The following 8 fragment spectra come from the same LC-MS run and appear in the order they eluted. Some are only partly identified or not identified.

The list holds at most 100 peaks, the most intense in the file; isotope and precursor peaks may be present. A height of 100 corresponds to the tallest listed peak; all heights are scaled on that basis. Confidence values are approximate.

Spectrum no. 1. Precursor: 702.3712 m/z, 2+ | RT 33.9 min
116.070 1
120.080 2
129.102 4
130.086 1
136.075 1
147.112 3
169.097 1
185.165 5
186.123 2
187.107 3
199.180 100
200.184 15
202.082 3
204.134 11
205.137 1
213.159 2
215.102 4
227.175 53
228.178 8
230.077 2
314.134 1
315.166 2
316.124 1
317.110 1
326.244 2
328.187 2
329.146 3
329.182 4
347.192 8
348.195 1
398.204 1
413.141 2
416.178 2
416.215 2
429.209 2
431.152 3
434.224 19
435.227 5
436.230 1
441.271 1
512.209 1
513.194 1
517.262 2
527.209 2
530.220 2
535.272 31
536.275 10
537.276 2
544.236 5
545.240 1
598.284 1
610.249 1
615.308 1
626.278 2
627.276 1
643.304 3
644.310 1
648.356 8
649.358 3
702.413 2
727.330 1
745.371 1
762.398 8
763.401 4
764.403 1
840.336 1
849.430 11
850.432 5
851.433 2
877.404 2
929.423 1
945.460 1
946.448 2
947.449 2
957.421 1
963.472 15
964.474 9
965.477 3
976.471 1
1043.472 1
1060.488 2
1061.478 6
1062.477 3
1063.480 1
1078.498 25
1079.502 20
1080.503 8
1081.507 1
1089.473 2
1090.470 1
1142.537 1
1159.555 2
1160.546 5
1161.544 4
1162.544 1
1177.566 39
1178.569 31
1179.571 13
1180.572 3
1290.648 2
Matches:
1. LIVDNSNITSE(+14.02)GK (0.90)
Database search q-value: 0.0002
Assigned peaks: 147.112 = y1+, 204.134 = y2+, 347.192 = y3+, 434.224 = y4+, 535.272 = y5+, 648.356 = y6+, 762.398 = y7+, 849.430 = y8+, 963.472 = y9+, 1078.498 = y10+, 1177.566 = y11+, 1290.648 = y12+, 227.175 = b2+, 326.244 = b3+, 441.271 = b4+, 129.102 = y1-H2O+, 130.086 = y1-NH3+, 186.123 = y2-H2O+, 187.107 = y2-NH3+, 329.182 = y3-H2O+, 416.215 = y4-H2O+, 517.262 = y5-H2O+, 745.371 = y7-NH3+, 945.460 = y9-H2O+, 946.448 = y9-NH3+, 1060.488 = y10-H2O+, 1061.478 = y10-NH3+, 1159.555 = y11-H2O+, 1160.546 = y11-NH3+, 199.180 = a2+, 185.165 = int(IV-CO), 202.082 = int(NS), 213.159 = int(IV), 215.102 = int(VD), 230.077 = int(DN), 315.166 = int(SNI), 316.124 = int(NSN), 317.110 = int(DNS), 328.187 = int(IVD), 329.146 = int(VDN), 416.178 = int(VDNS), 429.209 = int(NSNI), 431.152 = int(DNSN), 200.184 = a2+ 13C, 205.137 = y2+ 13C, 228.178 = b2+ 13C, 348.195 = y3+ 13C, 435.227 = y4+ 13C, 436.230 = y4+ 13C2, 536.275 = y5+ 13C, 537.276 = y5+ 13C2, 649.358 = y6+ 13C, 763.401 = y7+ 13C, 764.403 = y7+ 13C2, 850.432 = y8+ 13C, 851.433 = y8+ 13C2, 947.449 = y9-NH3+ 13C, 964.474 = y9+ 13C, 965.477 = y9+ 13C2, 1062.477 = y10-NH3+ 13C, 1063.480 = y10-NH3+ 13C2, 1079.502 = y10+ 13C, 1080.503 = y10+ 13C2, 1081.507 = y10+ 13C3, 1161.544 = y11-NH3+ 13C, 1162.544 = y11-NH3+ 13C2, 1178.569 = y11+ 13C, 1179.571 = y11+ 13C2, 1180.572 = y11+ 13C3

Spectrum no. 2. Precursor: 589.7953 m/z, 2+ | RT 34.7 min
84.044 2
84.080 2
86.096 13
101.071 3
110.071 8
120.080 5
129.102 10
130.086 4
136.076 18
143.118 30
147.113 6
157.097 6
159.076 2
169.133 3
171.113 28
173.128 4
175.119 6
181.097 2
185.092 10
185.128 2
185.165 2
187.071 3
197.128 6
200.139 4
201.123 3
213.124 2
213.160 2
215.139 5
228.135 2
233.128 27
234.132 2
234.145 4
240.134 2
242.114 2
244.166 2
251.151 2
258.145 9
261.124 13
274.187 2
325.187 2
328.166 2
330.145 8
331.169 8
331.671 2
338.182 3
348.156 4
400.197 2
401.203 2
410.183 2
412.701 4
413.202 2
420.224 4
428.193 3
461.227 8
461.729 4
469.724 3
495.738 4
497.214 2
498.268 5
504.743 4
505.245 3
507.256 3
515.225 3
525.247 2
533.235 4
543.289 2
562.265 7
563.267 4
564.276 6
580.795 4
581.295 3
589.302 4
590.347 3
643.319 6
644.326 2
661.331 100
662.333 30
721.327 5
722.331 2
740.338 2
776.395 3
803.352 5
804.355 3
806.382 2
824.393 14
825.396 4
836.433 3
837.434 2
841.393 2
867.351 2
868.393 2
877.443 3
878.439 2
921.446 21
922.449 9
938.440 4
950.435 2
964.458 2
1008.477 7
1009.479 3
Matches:
1. GLSPYPGAW(+15.99)SK (0.45)
2. GLSPYP(+15.99)GAWSK (0.05)
3. anything else (0.50)
Assigned peaks (best match): 147.113 = y1+, 234.145 = y2+, 507.256 = y4+, 564.276 = y5+, 661.331 = y6+, 331.169 = y6++, 824.393 = y7+, 412.701 = y7++, 921.446 = y8+, 461.227 = y8++, 1008.477 = y9+, 504.743 = y9++, 171.113 = b2+, 258.145 = b3+, 129.102 = y1-H2O+, 130.086 = y1-NH3+, 643.319 = y6-H2O+, 806.382 = y7-H2O+, 495.738 = y9-H2O++, 240.134 = b3-H2O+, 143.118 = a2+, 580.795 = parent-H2O++, 157.097 = int(SP-CO), 173.128 = int(LS-CO), 185.092 = int(SP), 201.123 = int(LS), 233.128 = int(PY-CO), 261.124 = int(PY), 330.145 = int(SPY-H2O), 348.156 = int(SPY), 428.193 = int(PGAW(+15.99)), 515.225 = int(PGAW(+15.99)S), 84.080 = K-NH3 immonium, 86.096 = L/I immonium, 136.076 = Y immonium, 234.132 = int(PY-CO) 13C, 331.671 = y6++ 13C, 413.202 = y7++ 13C, 461.729 = y8++ 13C, 505.245 = y9++ 13C, 581.295 = parent-H2O++ 13C, 644.326 = y6-H2O+ 13C, 662.333 = y6+ 13C, 825.396 = y7+ 13C, 922.449 = y8+ 13C, 1009.479 = y9+ 13C

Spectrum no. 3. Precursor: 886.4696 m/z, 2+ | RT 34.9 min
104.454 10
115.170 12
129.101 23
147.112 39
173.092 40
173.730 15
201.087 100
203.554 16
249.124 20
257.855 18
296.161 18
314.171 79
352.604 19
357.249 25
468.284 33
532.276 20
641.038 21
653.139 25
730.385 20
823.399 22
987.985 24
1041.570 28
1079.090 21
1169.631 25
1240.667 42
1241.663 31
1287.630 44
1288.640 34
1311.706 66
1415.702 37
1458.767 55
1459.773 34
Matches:
1. (+42.01)-SAIFAAQSTRPDQPIK (0.75)
2. anything else (0.25)
Assigned peaks: 147.112 = y1+, 357.249 = y3+, 1041.570 = y9+, 1169.631 = y10+, 1240.667 = y11+, 1311.706 = y12+, 1458.767 = y13+, 201.087 = b2+, 314.171 = b3+, 532.276 = b5+, 1287.630 = b12+, 1415.702 = b13+, 129.101 = y1-H2O+, 468.284 = y4-NH3+, 296.161 = b3-H2O+, 173.092 = a2+, 1241.663 = y11+ 13C, 1288.640 = b12+ 13C, 1459.773 = y13+ 13C

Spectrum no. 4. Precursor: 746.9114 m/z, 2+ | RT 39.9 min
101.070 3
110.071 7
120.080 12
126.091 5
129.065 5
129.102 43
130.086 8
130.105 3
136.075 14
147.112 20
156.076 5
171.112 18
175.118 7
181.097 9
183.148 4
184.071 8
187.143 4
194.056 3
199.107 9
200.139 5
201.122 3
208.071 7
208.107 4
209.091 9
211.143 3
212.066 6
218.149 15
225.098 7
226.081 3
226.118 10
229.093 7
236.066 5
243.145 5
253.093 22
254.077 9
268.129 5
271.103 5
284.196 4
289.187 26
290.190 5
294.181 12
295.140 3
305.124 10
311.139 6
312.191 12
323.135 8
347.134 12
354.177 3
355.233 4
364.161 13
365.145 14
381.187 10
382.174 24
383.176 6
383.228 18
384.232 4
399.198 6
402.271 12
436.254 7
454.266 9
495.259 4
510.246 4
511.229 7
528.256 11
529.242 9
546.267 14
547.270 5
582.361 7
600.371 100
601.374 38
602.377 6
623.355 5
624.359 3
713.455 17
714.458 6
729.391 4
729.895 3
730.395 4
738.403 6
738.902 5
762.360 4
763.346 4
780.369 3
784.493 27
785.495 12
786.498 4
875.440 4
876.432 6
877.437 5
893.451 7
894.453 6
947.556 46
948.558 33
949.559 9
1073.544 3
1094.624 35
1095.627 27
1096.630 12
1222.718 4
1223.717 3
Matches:
1. (+42.01)-NNKFYAIPTIAAK (0.80)
2. anything else (0.20)
Assigned peaks: 147.112 = y1+, 218.149 = y2+, 289.187 = y3+, 402.271 = y4+, 600.371 = y6+, 713.455 = y7+, 784.493 = y8+, 947.556 = y9+, 1094.624 = y10+, 1222.718 = y11+, 271.103 = b2+, 399.198 = b3+, 546.267 = b4+, 780.369 = b6+, 893.451 = b7+, 129.102 = y1-H2O+, 130.086 = y1-NH3+, 200.139 = y2-H2O+, 201.122 = y2-NH3+, 582.361 = y6-H2O+, 253.093 = b2-H2O+, 254.077 = b2-NH3+, 381.187 = b3-H2O+, 382.174 = b3-NH3+, 528.256 = b4-H2O+, 529.242 = b4-NH3+, 762.360 = b6-H2O+, 763.346 = b6-NH3+, 875.440 = b7-H2O+, 876.432 = b7-NH3+, 1073.544 = b9-H2O+, 129.065 = a1+, 738.403 = parent-NH3++, 171.112 = int(PT-CO), 181.097 = int(PT-H2O), 183.148 = int(IP-CO), 199.107 = int(PT), 211.143 = int(IP), 243.145 = int(NK), 294.181 = int(IPT-H2O), 311.139 = int(FY), 312.191 = int(IPT), 383.228 = int(AIPT), 454.266 = int(PTIAA), 495.259 = int(FYAI), 120.080 = F immonium, 136.075 = Y immonium, 130.105 = y1-H2O+ 13C, 290.190 = y3+ 13C, 383.176 = b3-NH3+ 13C, 384.232 = int(AIPT) 13C, 547.270 = b4+ 13C, 601.374 = y6+ 13C, 602.377 = y6+ 13C2, 714.458 = y7+ 13C, 738.902 = parent-NH3++ 13C, 785.495 = y8+ 13C, 786.498 = y8+ 13C2, 877.437 = b7-NH3+ 13C, 894.453 = b7+ 13C, 948.558 = y9+ 13C, 949.559 = y9+ 13C2, 1095.627 = y10+ 13C, 1096.630 = y10+ 13C2, 1223.717 = y11+ 13C

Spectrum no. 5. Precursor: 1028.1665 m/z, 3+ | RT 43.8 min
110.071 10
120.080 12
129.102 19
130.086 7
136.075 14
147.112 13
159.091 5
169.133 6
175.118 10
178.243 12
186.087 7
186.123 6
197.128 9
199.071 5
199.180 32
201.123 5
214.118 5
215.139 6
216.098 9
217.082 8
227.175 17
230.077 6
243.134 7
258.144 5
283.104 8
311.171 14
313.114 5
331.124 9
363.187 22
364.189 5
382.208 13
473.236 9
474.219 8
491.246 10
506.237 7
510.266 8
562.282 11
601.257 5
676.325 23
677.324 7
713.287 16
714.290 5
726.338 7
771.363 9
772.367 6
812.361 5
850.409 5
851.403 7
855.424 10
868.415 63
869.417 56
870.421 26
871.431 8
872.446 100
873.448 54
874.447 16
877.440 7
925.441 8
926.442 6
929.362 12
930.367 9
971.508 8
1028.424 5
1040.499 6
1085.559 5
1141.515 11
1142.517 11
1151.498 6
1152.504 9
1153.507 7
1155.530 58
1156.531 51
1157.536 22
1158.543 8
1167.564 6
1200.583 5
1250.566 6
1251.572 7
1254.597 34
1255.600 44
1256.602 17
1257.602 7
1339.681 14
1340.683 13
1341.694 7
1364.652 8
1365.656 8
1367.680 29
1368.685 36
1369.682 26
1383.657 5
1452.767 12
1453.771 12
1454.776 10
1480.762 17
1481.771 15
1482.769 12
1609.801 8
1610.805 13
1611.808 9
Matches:
1. IITDYRDYDVLIEGN(+0.98)TDNVPVNAQSEK (0.85)
2. anything else (0.15)
Assigned peaks: 147.112 = y1+, 363.187 = y3+, 491.246 = y4+, 562.282 = y5+, 676.325 = y6+, 872.446 = y8+, 971.508 = y9+, 1085.559 = y10+, 1200.583 = y11+, 227.175 = b2+, 877.440 = b7+, 1040.499 = b8+, 1155.530 = b9+, 1254.597 = b10+, 1367.680 = b11+, 1480.762 = b12+, 1609.801 = b13+, 129.102 = y1-H2O+, 130.086 = y1-NH3+, 258.144 = y2-H2O+, 473.236 = y4-H2O+, 474.219 = y4-NH3+, 855.424 = y8-NH3+, 199.180 = a2+, 1339.681 = a11+, 1452.767 = a12+, 169.133 = int(VP-CO), 186.087 = int(NA), 186.123 = int(NV-CO), 197.128 = int(VP), 199.071 = int(TD-H2O), 214.118 = int(NV), 215.139 = int(IT), 216.098 = int(QS), 217.082 = int(TD), 230.077 = int(DN), 243.134 = int(IE), 311.171 = int(NVP), 313.114 = int(TDN-H2O), 331.124 = int(TDN), 382.208 = int(PVNA), 510.266 = int(PVNAQ), 136.075 = Y immonium, 364.189 = y3+ 13C, 677.324 = y6+ 13C, 873.448 = y8+ 13C, 874.447 = y8+ 13C2, 1156.531 = b9+ 13C, 1157.536 = b9+ 13C2, 1158.543 = b9+ 13C3, 1255.600 = b10+ 13C, 1256.602 = b10+ 13C2, 1257.602 = b10+ 13C3, 1340.683 = a11+ 13C, 1341.694 = a11+ 13C2, 1368.685 = b11+ 13C, 1369.682 = b11+ 13C2, 1453.771 = a12+ 13C, 1454.776 = a12+ 13C2, 1481.771 = b12+ 13C, 1482.769 = b12+ 13C2, 1610.805 = b13+ 13C, 1611.808 = b13+ 13C2

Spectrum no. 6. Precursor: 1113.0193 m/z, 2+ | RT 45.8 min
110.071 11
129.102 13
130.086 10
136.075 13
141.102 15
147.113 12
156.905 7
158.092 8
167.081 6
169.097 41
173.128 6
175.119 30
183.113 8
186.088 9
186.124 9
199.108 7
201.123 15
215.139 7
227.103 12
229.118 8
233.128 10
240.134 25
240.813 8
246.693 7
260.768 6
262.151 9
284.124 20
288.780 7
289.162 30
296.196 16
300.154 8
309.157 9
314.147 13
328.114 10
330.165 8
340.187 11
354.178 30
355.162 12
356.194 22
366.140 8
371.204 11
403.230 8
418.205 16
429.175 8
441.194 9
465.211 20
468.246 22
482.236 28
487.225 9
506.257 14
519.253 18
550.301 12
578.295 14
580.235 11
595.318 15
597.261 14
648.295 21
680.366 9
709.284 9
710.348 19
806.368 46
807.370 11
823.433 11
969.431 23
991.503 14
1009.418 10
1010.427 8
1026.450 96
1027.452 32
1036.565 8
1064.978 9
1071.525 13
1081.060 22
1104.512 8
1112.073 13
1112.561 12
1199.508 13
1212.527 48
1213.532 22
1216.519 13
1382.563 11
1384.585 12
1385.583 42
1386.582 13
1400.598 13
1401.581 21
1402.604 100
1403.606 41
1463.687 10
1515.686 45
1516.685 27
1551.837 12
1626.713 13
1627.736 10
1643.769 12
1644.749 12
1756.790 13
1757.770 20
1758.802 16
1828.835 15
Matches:
1. IDPAANQIWW(+3.99)GYGTETENR (0.65)
2. IDPAANQIW(+3.99)WGYGTETENR (0.25)
Assigned peaks (best match): 175.119 = y1+, 289.162 = y2+, 418.205 = y3+, 519.253 = y4+, 648.295 = y5+, 806.368 = y7+, 969.431 = y8+, 1026.450 = y9+, 1216.519 = y10+, 1402.604 = y11+, 1515.686 = y12+, 1828.835 = y15+, 229.118 = b2+, 468.246 = b5+, 710.348 = b7+, 823.433 = b8+, 158.092 = y1-NH3+, 1009.418 = y9-NH3+, 1199.508 = y10-NH3+, 1384.585 = y11-H2O+, 1385.583 = y11-NH3+, 1626.713 = y13-NH3+, 991.503 = b9-H2O+, 201.123 = a2+, 1104.512 = parent-NH3++, 141.102 = int(PA-CO), 169.097 = int(PA), 186.088 = int(AN), 240.134 = int(PAA), 284.124 = int(DPA), 314.147 = int(ANQ), 354.178 = int(PAAN), 355.162 = int(DPAA), 356.194 = int(NQI), 482.236 = int(PAANQ), 595.318 = int(PAANQI), 136.075 = Y immonium, 807.370 = y7+ 13C, 1010.427 = y9-NH3+ 13C, 1027.452 = y9+ 13C, 1386.582 = y11-NH3+ 13C, 1403.606 = y11+ 13C, 1516.685 = y12+ 13C

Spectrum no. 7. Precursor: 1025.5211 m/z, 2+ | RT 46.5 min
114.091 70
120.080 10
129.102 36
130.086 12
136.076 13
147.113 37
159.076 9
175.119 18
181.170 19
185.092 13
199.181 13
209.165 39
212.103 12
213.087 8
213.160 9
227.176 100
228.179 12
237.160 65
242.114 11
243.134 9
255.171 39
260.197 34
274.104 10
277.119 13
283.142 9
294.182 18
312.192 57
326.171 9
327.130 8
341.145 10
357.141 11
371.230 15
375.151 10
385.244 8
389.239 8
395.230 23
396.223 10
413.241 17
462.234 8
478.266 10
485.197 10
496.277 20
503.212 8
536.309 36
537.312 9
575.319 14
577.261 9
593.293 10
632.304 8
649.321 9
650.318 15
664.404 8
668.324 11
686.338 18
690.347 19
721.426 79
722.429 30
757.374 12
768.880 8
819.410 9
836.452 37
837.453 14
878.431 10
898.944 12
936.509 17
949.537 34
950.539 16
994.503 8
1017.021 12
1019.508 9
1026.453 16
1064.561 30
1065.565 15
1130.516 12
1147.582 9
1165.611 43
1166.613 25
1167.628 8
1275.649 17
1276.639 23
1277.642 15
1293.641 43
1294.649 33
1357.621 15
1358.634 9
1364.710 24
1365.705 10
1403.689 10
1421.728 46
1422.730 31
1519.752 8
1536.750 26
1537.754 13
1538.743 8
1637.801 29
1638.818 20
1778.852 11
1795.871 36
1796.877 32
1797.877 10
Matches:
1. (+42.01)-VLGTTDGAQTDLDGKFELK (0.85)
2. anything else (0.15)
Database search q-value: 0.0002
Assigned peaks: 147.113 = y1+, 260.197 = y2+, 389.239 = y3+, 536.309 = y4+, 664.404 = y5+, 721.426 = y6+, 836.452 = y7+, 949.537 = y8+, 1064.561 = y9+, 1165.611 = y10+, 1364.710 = y12+, 1421.728 = y13+, 1536.750 = y14+, 768.880 = y14++, 1637.801 = y15+, 819.410 = y15++, 1795.871 = y17+, 255.171 = b2+, 312.192 = b3+, 413.241 = b4+, 686.338 = b7+, 757.374 = b8+, 129.102 = y1-H2O+, 130.086 = y1-NH3+, 371.230 = y3-H2O+, 1275.649 = y11-H2O+, 1276.639 = y11-NH3+, 1778.852 = y17-NH3+, 237.160 = b2-H2O+, 294.182 = b3-H2O+, 395.230 = b4-H2O+, 496.277 = b5-H2O+, 668.324 = b7-H2O+, 114.091 = a1+, 227.176 = a2+, 385.244 = a4+, 159.076 = int(GT), 243.134 = int(EL), 274.104 = int(TDG), 277.119 = int(FE), 375.151 = int(GTTD), 462.234 = int(GKFE), 120.080 = F immonium, 228.179 = a2+ 13C, 537.312 = y4+ 13C, 722.429 = y6+ 13C, 837.453 = y7+ 13C, 950.539 = y8+ 13C, 1065.565 = y9+ 13C, 1166.613 = y10+ 13C, 1277.642 = y11-NH3+ 13C, 1365.705 = y12+ 13C, 1422.730 = y13+ 13C, 1537.754 = y14+ 13C, 1638.818 = y15+ 13C, 1796.877 = y17+ 13C, 1797.877 = y17+ 13C2

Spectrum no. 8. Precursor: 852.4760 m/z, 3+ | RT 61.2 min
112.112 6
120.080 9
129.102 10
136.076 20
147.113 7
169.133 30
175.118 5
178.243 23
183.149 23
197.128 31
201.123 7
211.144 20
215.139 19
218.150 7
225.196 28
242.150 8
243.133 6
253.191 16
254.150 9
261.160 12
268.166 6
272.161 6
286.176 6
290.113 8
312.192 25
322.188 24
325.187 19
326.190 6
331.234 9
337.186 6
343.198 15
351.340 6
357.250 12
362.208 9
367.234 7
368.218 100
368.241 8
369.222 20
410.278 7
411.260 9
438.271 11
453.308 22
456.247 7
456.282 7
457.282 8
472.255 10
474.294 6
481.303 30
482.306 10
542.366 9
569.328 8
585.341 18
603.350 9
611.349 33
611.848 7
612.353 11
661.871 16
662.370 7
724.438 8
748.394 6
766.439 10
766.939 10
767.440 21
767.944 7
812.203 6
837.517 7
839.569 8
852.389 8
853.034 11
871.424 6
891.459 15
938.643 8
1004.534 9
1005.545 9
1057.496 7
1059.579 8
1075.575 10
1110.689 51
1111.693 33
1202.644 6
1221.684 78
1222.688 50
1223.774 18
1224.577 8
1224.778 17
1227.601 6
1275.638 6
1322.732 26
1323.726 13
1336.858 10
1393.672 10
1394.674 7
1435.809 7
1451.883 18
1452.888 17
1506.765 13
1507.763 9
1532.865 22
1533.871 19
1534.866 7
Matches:
1. AGLTLFLGSYPITPATDILHE(+14.02)LAK (0.90)
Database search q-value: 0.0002
Assigned peaks: 147.113 = y1+, 218.150 = y2+, 331.234 = y3+, 474.294 = y4+, 611.349 = y5+, 724.438 = y6+, 837.517 = y7+, 1221.684 = y11+, 1322.732 = y12+, 661.871 = y12++, 1435.809 = y13+, 1532.865 = y14+, 766.939 = y14++, 242.150 = b3+, 343.198 = b4+, 456.282 = b5+, 603.350 = b6+, 129.102 = y1-H2O+, 201.123 = y2-NH3+, 325.187 = b4-H2O+, 438.271 = b5-H2O+, 585.341 = b6-H2O+, 1005.545 = b10-H2O+, 254.150 = int(GLT-H2O), 272.161 = int(GLT), 312.192 = int(PIT), 362.208 = int(TLF), 120.080 = F immonium, 136.076 = Y immonium, 326.190 = b4-H2O+ 13C, 612.353 = y5+ 13C, 662.370 = y12++ 13C, 1222.688 = y11+ 13C, 1323.726 = y12+ 13C, 1533.871 = y14+ 13C, 1534.866 = y14+ 13C2

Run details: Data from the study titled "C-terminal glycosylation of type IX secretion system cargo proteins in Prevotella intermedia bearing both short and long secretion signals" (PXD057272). Species: Prevotella intermedia ATCC 25611 = DSM 20706. Conditions of this sample: strain: ATCC 25611; medium: brain-heart infusion and tryptic soy broth with hemin, vitamin K and cysteine; time: 24 h growth. The enzyme used for digestion was trypsin. Spectra were acquired on Orbitrap Fusion Lumos.